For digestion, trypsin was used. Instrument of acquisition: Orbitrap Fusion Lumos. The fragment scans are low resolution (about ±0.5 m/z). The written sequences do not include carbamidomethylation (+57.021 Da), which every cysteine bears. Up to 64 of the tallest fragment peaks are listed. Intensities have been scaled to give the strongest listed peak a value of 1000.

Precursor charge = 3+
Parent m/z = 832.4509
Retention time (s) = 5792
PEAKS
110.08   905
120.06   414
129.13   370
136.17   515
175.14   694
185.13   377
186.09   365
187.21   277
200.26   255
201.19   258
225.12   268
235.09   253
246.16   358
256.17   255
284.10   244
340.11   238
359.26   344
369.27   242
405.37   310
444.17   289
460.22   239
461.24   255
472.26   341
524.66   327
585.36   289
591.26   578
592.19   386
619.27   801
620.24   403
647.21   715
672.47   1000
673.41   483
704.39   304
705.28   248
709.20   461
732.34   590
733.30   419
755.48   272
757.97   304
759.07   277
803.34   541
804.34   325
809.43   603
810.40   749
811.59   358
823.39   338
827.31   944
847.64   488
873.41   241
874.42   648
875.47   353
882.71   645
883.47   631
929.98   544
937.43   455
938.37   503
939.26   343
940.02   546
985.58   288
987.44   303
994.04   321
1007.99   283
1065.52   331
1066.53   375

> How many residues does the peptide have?
Peptide length = 22 residues.

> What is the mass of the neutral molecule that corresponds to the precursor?
A neutral mass of 2494.331 Da follows from (m/z − 1.00728) × 3.

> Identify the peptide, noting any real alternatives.
[Gln->pyro-Glu]-QIEQHLAALTDNLQQHSLLIAR
Est. probability: 0.99
Other candidates: none

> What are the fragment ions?
- imm(H), 110.08
- y1, 175.14
- b2, 225.12
- y2, 246.16
- y3, 359.26
- y4, 472.26
- y5, 585.36
- b5, 619.27
- b5+i, 620.24
- y11^2, 647.21
- y6, 672.47
- y6+i, 673.41
- y12^2, 704.39
- b6, 732.34
- y20^3, 757.97
- b7, 803.34
- b7+i, 804.34
- y7, 809.43
- y16-18^2, 873.41
- b8, 874.42
- b8+i, 875.47
- y16^2, 882.71
- y8, 937.43
- b9, 987.44
- y18^2, 1007.99
- y9, 1065.52

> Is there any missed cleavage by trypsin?
No missed sites.

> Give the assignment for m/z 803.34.
mz=803.34; ion=b7; description=the first 7 residues (QIEQHLA), charge 1+

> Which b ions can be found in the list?
b2, b5, b6, b7, b8 and b9.